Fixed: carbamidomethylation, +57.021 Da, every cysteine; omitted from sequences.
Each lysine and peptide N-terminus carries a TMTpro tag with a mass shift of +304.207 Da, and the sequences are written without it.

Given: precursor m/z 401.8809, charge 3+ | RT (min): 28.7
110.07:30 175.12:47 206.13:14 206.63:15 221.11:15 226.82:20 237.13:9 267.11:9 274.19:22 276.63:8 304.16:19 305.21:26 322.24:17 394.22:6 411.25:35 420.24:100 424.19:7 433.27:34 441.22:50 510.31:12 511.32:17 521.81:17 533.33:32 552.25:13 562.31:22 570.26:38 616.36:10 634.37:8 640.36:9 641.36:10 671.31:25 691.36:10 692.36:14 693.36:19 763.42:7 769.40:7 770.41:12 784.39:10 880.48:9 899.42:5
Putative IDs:
  DLTEHQ[Deamidated]R	very high
Mods: deamidation on Q6; Elemental formula: C44[13C]7H83N13[15N]2O18; Mass error: -0.6 ppm; Share of listed intensity explained: 57%
Peak labels: 110.07 immonium H | 175.12 y1 | 221.11 y3^2 | 267.11 internal EH | 276.63 y4-H2O^2 | 304.16 y2 | 305.21 tag ion | 420.24 b1 | 424.19 y3-NH3 | 441.22 y3 | 533.33 b2 | 552.25 y4-H2O | 570.26 y4 | 616.36 b3-H2O | 634.37 b3 | 671.31 y5 | 763.42 b4 | 784.39 y6

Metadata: Proteins were proteolysed with trypsin. The mass spectrometer was Orbitrap Fusion Lumos.